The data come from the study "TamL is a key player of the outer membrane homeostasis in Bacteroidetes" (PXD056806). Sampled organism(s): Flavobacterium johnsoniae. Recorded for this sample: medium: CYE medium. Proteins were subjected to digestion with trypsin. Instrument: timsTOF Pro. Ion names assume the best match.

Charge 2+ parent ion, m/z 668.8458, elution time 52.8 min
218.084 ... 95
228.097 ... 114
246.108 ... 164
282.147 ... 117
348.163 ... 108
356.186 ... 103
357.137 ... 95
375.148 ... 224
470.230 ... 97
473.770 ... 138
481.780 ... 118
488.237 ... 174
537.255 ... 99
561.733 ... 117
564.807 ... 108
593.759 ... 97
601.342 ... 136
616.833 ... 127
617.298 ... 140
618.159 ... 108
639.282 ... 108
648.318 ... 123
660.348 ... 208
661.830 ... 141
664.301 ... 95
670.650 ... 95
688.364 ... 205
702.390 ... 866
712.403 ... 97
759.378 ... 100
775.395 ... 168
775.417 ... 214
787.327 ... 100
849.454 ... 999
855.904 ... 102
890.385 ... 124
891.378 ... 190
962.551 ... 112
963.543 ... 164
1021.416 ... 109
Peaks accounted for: 228.097 b3-H2O, 246.108 b3, 357.137 b4-H2O, 375.148 b4, 470.230 b5-H2O, 481.780 y8++, 488.237 b5, 601.342 y5, 617.298 b6-H2O, 702.390 y6, 849.454 y7, 962.551 y8
Interpretation: SASEIFTQNALR [high, 90%]
Matched intensity: 48%; Backbone bonds with an ion: 5 of 11; Protein match: Uncharacterized protein (SAMN05444388_10960, A0A1M5RYY9); Species: Flavobacterium johnsoniae